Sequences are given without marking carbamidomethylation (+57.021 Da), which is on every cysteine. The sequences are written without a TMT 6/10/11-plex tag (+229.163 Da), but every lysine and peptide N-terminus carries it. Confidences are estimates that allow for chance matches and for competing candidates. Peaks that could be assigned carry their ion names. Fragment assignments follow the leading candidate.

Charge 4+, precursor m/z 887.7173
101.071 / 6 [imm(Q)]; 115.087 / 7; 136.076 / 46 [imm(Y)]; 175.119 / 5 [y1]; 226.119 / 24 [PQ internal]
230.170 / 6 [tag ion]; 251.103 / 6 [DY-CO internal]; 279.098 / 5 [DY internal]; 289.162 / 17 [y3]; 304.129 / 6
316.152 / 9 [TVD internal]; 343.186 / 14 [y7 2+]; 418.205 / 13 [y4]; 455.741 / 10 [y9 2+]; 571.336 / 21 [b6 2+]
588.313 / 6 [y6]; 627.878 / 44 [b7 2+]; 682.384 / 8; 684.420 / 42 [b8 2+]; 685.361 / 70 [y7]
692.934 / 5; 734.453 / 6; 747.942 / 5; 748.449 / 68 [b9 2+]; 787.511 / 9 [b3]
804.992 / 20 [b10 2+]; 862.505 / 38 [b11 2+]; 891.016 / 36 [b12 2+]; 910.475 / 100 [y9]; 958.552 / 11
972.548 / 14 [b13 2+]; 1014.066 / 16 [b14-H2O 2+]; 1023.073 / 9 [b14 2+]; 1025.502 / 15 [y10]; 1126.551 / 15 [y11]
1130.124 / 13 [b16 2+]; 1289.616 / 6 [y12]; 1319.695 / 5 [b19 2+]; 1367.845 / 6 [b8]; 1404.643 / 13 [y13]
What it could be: {"KAEPQELLQLDGYTVDYTDPQPGLEGGR": 0.99}
Elemental formula: C151[13C]8H249N37[15N]2O52
Calculated mass: 3546.8248 Da
Matched intensity: 94%
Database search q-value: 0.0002
From protein: Calcium-dependent secretion activator 1 (Cadps, Q62717)
Protein positions: 561-588
Order not fixed by the main ion series: K1-E3, P4-E6, P20-Q21, G23-L24

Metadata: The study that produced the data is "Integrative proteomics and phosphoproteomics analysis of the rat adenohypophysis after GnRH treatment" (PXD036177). The origin of the sample is Rattus norvegicus. Recorded for this sample: material: adenohypophysis; multiplexed conditions: negative control and GnRH (gonadorelin) treated. Enzymatic digestion was performed using trypsin. Instrument and fragmentation method: Q Exactive HF, HCD.